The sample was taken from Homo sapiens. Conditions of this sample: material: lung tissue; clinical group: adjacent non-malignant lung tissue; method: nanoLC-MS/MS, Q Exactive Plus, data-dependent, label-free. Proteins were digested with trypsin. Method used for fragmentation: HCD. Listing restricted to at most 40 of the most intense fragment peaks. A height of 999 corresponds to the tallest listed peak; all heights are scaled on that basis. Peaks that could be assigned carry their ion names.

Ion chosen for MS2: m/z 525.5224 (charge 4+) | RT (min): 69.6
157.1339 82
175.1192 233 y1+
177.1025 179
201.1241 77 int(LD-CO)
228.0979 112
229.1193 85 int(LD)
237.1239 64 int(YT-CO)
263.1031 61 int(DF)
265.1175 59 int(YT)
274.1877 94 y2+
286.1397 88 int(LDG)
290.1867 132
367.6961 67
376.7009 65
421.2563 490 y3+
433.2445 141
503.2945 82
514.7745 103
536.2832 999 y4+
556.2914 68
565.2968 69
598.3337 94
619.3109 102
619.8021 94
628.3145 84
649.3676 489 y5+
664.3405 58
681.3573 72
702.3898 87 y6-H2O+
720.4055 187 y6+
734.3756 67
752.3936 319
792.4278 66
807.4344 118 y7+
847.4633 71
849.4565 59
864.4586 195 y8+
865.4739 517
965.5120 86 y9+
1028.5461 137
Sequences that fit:
1. [+42.0106]-M[+15.9949]KPLDGSALYTGSALDFVR (0.90)
PTMs: acetylation on the N-terminus and oxidation on M1; Calculated mass: 2098.0405 Da; Source protein: Collagen alpha-3(VI) chain (COL6A3, P12111); Organism: Homo sapiens; Measured neutral mass: 2098.060 Da; Stretches of unproven order: M1-Y10